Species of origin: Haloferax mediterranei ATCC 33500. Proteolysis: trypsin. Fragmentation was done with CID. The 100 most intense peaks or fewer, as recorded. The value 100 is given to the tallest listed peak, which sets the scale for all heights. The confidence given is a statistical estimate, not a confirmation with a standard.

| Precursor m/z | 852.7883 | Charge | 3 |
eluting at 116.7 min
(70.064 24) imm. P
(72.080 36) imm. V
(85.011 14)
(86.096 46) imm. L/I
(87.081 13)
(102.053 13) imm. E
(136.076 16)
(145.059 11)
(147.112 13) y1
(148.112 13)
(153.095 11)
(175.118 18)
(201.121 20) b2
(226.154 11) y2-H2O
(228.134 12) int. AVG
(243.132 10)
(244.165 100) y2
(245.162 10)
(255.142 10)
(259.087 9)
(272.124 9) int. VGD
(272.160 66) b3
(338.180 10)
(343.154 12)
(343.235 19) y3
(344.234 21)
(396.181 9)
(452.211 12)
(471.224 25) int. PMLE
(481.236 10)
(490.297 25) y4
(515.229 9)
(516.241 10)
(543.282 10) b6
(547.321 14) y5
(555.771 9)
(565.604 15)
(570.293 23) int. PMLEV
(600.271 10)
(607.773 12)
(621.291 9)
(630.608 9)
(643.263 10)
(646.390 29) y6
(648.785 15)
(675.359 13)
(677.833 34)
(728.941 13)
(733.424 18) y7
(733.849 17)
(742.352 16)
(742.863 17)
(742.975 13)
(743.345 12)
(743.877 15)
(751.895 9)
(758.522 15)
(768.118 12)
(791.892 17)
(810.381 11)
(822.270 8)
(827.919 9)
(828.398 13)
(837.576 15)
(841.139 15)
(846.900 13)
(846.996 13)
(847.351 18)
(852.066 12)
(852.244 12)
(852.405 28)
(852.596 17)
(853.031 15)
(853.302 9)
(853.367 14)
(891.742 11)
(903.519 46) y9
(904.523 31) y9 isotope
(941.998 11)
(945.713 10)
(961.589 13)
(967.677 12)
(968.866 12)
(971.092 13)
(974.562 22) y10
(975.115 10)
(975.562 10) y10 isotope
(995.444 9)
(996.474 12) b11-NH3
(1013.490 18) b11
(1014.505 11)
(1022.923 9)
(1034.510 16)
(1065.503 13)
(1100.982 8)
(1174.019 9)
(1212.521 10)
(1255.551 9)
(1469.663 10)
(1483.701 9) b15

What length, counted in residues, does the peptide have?
Length: 26 residues.

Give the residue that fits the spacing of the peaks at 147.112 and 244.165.
For a gap of 97.053, the match is proline (P), with residue mass 97.053.

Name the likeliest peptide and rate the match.
TVAVGDGANDLPMLEVAGLSVGFVPK (high, 99%)